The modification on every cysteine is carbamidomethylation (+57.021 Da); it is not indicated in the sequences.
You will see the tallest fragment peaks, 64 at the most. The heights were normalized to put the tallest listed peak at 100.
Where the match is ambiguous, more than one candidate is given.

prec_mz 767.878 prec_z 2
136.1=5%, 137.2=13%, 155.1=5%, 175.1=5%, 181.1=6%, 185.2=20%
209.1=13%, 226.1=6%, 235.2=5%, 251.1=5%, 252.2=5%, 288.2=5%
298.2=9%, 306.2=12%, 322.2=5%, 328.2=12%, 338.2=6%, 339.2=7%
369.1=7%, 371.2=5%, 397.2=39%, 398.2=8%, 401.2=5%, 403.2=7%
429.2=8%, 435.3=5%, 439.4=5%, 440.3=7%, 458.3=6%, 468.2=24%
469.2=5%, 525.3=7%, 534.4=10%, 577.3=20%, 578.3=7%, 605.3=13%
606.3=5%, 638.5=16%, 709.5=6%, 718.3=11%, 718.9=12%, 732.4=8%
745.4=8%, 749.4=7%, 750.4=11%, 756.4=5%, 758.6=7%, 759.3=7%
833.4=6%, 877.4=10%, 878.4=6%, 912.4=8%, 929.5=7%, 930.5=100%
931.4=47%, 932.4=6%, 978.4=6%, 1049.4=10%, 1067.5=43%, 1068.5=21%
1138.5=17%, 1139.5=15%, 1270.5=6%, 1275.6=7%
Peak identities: 185.2 [y1+] | 403.2 [y3+] | 732.4 [y6+] | 833.4 [y7+] | 930.5 [y8+] | 1067.5 [y9+] | 534.4 [y9++] | 1138.5 [y10+] | 1275.6 [y11+] | 638.5 [y11++] | 718.3 [y12++] | 397.2 [b3+] | 468.2 [b4+] | 605.3 [b5+] | 912.4 [y8-H2O+] | 1049.4 [y9-H2O+] | 369.1 [a3+] | 440.3 [a4+] | 577.3 [a5+] | 398.2 [b3+ isotope] | 469.2 [b4+ isotope] | 606.3 [b5+ isotope] | 931.4 [y8+ isotope] | 1068.5 [y9+ isotope] | 1139.5 [y10+ isotope]
First choice: VCHAHPTLSEAFR[Label:13C(6)15N(4)]
How sure: 99%
Modifications: a heavy SILAC label on R13
Molecular formula: C60[13C]6H101N17[15N]4O19S
Matched intensity: 63%
Backbone bonds with an ion: 9 of 12
Source protein: Dihydrolipoyl dehydrogenase, mitochondrial (DLD, P09622)
Species: Homo sapiens
Observed mass: 1533.741 Da
Order not fixed by the main ion series: L8-E10, A11-F12

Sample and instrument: Derived from Homo sapiens. Instrument used: Orbitrap Fusion. Fragment masses are of low resolution, good to about 0.5 m/z.